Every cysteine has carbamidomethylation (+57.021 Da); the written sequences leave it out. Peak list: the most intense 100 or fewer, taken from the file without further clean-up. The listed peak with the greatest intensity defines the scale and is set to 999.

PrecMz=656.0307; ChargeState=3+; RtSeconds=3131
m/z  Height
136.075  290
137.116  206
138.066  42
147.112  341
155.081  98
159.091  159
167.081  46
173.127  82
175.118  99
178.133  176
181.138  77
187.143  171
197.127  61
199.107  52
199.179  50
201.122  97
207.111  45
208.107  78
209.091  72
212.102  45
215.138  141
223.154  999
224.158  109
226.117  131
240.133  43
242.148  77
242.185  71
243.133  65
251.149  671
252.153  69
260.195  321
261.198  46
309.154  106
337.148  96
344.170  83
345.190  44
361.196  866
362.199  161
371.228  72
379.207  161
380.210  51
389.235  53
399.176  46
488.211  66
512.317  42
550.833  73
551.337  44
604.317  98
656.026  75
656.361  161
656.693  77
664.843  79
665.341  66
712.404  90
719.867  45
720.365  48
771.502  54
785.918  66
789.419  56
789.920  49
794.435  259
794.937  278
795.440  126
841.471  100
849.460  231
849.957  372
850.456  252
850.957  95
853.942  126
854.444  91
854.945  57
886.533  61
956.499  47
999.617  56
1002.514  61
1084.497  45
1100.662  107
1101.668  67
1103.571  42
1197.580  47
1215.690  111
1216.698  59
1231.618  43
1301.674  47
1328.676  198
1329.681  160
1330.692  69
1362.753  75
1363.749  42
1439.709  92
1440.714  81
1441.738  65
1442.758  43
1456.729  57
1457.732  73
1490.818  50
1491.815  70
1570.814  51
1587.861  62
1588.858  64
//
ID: HIQPGAFDTLDRLLELK - high, 99%
Calculated mass: 1965.0684 Da; Matched intensity: 69%; Residues the ladder does not order: H1-I2, G5-A6, R12-L14
Fragment matches:
147.112,y1
155.081,int(PG)
187.143,int(TL-CO)
197.127,int(TL-H2O)
215.138,int(TL)
223.154,a2
224.158,a2 M+1
226.117,int(QP)
242.148,int(IQ)
242.185,y2-H2O
243.133,int(LE)
251.149,b2
252.153,b2 M+1
260.195,y2
261.198,y2 M+1
361.196,b3-H2O
362.199,b3-H2O M+1
371.228,y3-H2O
379.207,b3
380.210,b3 M+1
389.235,y3
488.211,int(PGAFD)
512.317,int(RLLE)
550.833,y9^2
551.337,y9^2 M+1
604.317,b6
656.026,precursor^3
656.361,precursor^3 M+1
656.693,precursor^3 M+2
771.502,y6
785.918,y14-NH3^2
789.419,b14^2
789.920,b14^2 M+1
794.435,y14^2
794.937,y14^2 M+1
795.440,y14^2 M+2
849.460,y15-H2O^2
849.957,y15-NH3^2
850.456,y15-NH3^2 M+1
850.957,y15-NH3^2 M+2
853.942,b15^2
854.444,b15^2 M+1
854.945,b15^2 M+2
886.533,y7
999.617,y8
1100.662,y9
1101.668,y9 M+1
1215.690,y10
1216.698,y10 M+1
1362.753,y11
1363.749,y11 M+1
1490.818,y13
1491.815,y13 M+1
1587.861,y14
1588.858,y14 M+1

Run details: Species: Homo sapiens. Sample details: strain: MDA-MB-231; material: conditioned medium (secretome); method: SILAC, Q Exactive. Cleavage enzyme: trypsin. Fragmented by HCD.